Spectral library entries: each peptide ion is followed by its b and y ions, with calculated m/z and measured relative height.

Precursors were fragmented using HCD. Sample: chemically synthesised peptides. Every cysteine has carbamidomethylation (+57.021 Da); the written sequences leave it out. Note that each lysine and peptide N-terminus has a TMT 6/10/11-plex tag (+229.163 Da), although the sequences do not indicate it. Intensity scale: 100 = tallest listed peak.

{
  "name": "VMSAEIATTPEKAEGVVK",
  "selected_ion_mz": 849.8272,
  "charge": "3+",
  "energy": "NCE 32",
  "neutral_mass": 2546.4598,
  "peak_list": [[329.239, 62, "b1"], [376.276, 50, "y1"], [460.279, 25, "b2"], [475.344, 25, "y2"], [547.311, 25, "b3"], [594.889, 50, "y7(2+)"], [618.348, 12, "b4"], [631.434, 38, "y4"], [707.937, 100, "y9(2+)"], [747.391, 50, "b5"], [758.461, 25, "y10(2+)"], [760.477, 25, "y5"], [808.985, 38, "y11(2+)"], [831.514, 25, "y6"], [844.503, 75, "y12(2+)"], [858.984, 25, "b12(2+)"], [860.475, 38, "b6"], [894.503, 12, "b13(2+)"], [901.045, 25, "y13(2+)"], [931.512, 25, "b7"], [959.024, 25, "b14(2+)"], [965.567, 12, "y14(2+)"], [1001.085, 12, "y15(2+)"], [1037.069, 25, "b16(2+)"], [1044.601, 25, "y16(2+)"], [1086.603, 12, "b17(2+)"], [1110.121, 38, "y17(2+)"], [1414.867, 12, "y9"]]
}

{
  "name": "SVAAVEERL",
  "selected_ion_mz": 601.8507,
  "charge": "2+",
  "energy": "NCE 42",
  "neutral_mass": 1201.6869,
  "peak_list": [[132.102, 4, "y1"], [288.203, 28, "y2"], [317.202, 41, "b1"], [416.271, 26, "b2"], [417.246, 39, "y3"], [487.308, 52, "b3"], [536.303, 7, "b8(2+)"], [558.345, 100, "b4"], [645.357, 3, "y5"], [657.413, 44, "b5"], [716.394, 5, "y6"], [786.456, 27, "b6"], [886.499, 7, "y8"], [915.498, 11, "b7"]]
}

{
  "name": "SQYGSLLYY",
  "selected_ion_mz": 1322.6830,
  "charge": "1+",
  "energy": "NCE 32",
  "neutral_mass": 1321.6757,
  "peak_list": [[317.202, 15, "b1"], [345.145, 1, "y2"], [445.261, 36, "b2"], [608.324, 28, "b3"], [665.346, 29, "b4"], [752.378, 97, "b5"], [865.462, 100, "b6"], [978.546, 85, "b7"], [1141.609, 26, "b8"]]
}

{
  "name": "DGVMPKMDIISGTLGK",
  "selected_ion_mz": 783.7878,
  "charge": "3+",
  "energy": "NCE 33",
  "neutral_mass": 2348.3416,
  "peak_list": [[345.197, 15, "b1"], [376.276, 7, "y1"], [433.297, 15, "y2"], [501.287, 11, "b3"], [543.823, 7, "b6(2+)"], [546.381, 7, "y3"], [609.343, 7, "b7(2+)"], [632.328, 11, "b4"], [647.429, 4, "y4"], [666.856, 100, "b8(2+)"], [704.450, 11, "y5"], [723.398, 30, "b9(2+)"], [779.940, 33, "b10(2+)"], [791.482, 30, "y6"], [823.457, 11, "b11(2+)"], [851.967, 4, "b12(2+)"], [859.518, 22, "y12(2+)"], [902.491, 7, "b13(2+)"], [904.567, 11, "y7"], [925.038, 7, "y13(2+)"], [959.033, 4, "b14(2+)"], [1003.083, 11, "y15(2+)"], [1017.651, 19, "y8"]]
}

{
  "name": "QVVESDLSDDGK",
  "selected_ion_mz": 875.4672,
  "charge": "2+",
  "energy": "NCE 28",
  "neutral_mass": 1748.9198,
  "peak_list": [[358.229, 44, "b1"], [376.276, 6, "y1"], [433.297, 100, "y2"], [457.297, 40, "b2"], [548.324, 34, "y3"], [556.366, 26, "b3"], [663.351, 5, "y4"], [685.408, 23, "b4"], [750.383, 10, "y5"], [772.440, 7, "b5"], [863.467, 30, "y6"], [887.467, 35, "b6"], [978.494, 6, "y7"], [1000.551, 6, "b7"], [1065.526, 13, "y8"], [1087.583, 3, "b8"], [1194.569, 11, "y9"], [1202.610, 10, "b9"], [1293.637, 11, "y10"], [1317.637, 20, "b10"], [1392.706, 8, "y11"]]
}

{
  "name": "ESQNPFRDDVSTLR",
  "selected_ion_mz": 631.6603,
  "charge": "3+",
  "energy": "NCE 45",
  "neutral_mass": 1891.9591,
  "peak_list": [[175.119, 100, "y1"], [288.203, 10, "y2"], [359.213, 35, "b1"], [389.251, 6, "y3"], [446.245, 30, "b2"], [476.283, 14, "y4"], [544.788, 3, "b7(2+)"], [574.303, 53, "b3"], [575.351, 47, "y5"], [602.301, 9, "b8(2+)"], [603.317, 5, "y10(2+)"], [659.815, 61, "b9(2+)"], [660.339, 43, "y11(2+)"], [688.346, 63, "b4"], [690.378, 23, "y6"], [709.349, 5, "b10(2+)"], [752.865, 5, "b11(2+)"], [767.884, 5, "y13(2+)"], [785.399, 3, "b5"], [803.389, 2, "b12(2+)"], [805.405, 18, "y7"], [859.931, 1, "b13(2+)"], [932.468, 5, "b6"], [1318.623, 1, "b9"]]
}

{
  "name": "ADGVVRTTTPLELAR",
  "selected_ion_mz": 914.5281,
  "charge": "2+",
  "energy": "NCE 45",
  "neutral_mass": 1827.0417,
  "peak_list": [[175.119, 100, "y1"], [246.156, 11, "y2"], [301.207, 25, "b1"], [359.240, 30, "y3"], [416.234, 53, "b2"], [473.256, 40, "b3"], [488.283, 5, "y4"], [572.324, 58, "b4"], [601.367, 4, "y5"], [670.890, 7, "b11(2+)"], [671.393, 32, "b5"], [698.420, 21, "y6"], [706.915, 15, "y13(2+)"], [735.412, 12, "b12(2+)"], [799.467, 7, "y7"], [827.494, 4, "b6"], [900.515, 13, "y8"], [1001.563, 19, "y9"], [1256.732, 5, "y11"], [1469.816, 4, "b12"]]
}

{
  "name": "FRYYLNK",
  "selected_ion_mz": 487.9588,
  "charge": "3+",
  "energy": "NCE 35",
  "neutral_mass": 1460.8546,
  "peak_list": [[267.173, 25, "b2(2+)"], [348.705, 4, "b3(2+)"], [376.276, 42, "y1"], [377.239, 4, "b1"], [430.237, 8, "b4(2+)"], [486.779, 8, "b5(2+)"], [490.319, 100, "y2"], [543.800, 12, "b6(2+)"], [603.403, 42, "y3"], [766.466, 17, "y4"], [859.466, 4, "b4"], [929.529, 12, "y5"], [972.550, 4, "b5"], [1086.593, 8, "b6"]]
}

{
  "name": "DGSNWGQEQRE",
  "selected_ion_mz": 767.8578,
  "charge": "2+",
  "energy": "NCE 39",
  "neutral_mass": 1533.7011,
  "peak_list": [[148.060, 10, "y1"], [304.162, 20, "y2"], [345.197, 90, "b1"], [402.219, 23, "b2"], [432.220, 88, "y3"], [489.251, 32, "b3"], [561.263, 8, "y4"], [603.294, 100, "b4"], [689.321, 5, "y5"], [694.331, 11, "b10(2+)"], [746.343, 21, "y6"], [789.373, 27, "b5"], [846.394, 34, "b6"], [932.422, 13, "y7"], [974.453, 24, "b7"], [1046.465, 6, "y8"], [1103.495, 16, "b8"], [1133.497, 5, "y9"], [1190.518, 56, "y10"], [1231.554, 7, "b9"]]
}

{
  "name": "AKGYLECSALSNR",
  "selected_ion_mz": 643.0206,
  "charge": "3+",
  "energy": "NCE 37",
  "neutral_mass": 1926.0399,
  "peak_list": [[175.119, 71, "y1"], [289.162, 10, "y2"], [301.207, 29, "b1"], [329.736, 17, "b2(2+)"], [358.247, 25, "b3(2+)"], [376.194, 22, "y3"], [404.193, 3, "y7(2+)"], [439.779, 92, "b4(2+)"], [489.278, 20, "y4"], [496.321, 64, "b5(2+)"], [560.315, 27, "y5"], [560.842, 86, "b6(2+)"], [640.857, 56, "b7(2+)"], [647.347, 33, "y6"], [658.465, 4, "b2"], [684.373, 91, "b8(2+)"], [715.487, 4, "b3"], [719.892, 100, "b9(2+)"], [776.434, 26, "b10(2+)"], [807.378, 60, "y7"], [813.927, 26, "y12(2+)"], [819.950, 12, "b11(2+)"], [876.971, 34, "b12(2+)"], [936.420, 43, "y8"], [991.634, 4, "b5"], [1049.504, 25, "y9"], [1120.677, 6, "b6"], [1212.568, 8, "y10"], [1269.589, 19, "y11"], [1367.739, 2, "b8"], [1438.776, 1, "b9"]]
}